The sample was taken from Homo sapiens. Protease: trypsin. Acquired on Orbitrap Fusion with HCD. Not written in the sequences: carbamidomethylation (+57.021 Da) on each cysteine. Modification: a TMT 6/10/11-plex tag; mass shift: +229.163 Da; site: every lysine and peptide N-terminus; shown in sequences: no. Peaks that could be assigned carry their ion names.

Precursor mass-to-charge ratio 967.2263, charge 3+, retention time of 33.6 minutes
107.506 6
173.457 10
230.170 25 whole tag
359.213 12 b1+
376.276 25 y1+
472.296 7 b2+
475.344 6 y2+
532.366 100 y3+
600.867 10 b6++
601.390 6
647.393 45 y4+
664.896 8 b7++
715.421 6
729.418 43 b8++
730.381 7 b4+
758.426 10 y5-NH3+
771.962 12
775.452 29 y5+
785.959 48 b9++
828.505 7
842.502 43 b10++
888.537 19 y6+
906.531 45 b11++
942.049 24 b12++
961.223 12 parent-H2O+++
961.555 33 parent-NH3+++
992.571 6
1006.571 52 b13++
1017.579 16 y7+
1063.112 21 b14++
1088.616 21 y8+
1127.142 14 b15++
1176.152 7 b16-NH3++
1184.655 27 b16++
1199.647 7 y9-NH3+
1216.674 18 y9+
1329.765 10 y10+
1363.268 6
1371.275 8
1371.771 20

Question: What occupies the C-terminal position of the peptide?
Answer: Lysine, written K.

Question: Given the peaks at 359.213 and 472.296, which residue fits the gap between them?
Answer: The observed gap, 113.083, agrees with the residue mass of leucine or isoleucine (L/I), 113.084.

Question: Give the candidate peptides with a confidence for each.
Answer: EIEELKQELIQAEIQN(+0.98)GVK
Probability correct: 0.99

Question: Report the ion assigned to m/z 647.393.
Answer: Ion: y4+. m/z: 647.393. Corresponds to the last 4 residues (NGVK), charge 1+.

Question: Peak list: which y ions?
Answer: y1, y2, y3, y4, y5, y6, y7, y8, y9 and y10.